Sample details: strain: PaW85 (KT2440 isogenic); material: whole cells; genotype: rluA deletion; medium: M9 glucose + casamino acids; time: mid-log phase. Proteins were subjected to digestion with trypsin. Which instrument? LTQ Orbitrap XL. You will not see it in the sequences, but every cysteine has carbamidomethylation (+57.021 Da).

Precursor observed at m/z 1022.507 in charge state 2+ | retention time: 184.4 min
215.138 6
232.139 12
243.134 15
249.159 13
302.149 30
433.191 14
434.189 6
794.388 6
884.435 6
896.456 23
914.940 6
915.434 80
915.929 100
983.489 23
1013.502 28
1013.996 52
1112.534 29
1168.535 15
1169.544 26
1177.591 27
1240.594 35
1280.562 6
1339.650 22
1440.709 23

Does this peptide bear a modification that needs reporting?
No modifications to list.

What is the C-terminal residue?
Lysine (K)

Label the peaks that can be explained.
896.456 y7, 983.489 y8 +S, 1112.534 y9 +E, 1240.594 y10 +Q, 1339.650 y11 +V, 1440.709 y12 +T, 794.388 y13++ +F, 243.134 b2 +EL, 915.434 b8-NH3, 215.138 a2, 1013.502 prec-H2O++, 1013.996 prec-NH3++

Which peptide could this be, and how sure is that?
1. ELVDFTVQESPFDRFSK, probability 0.99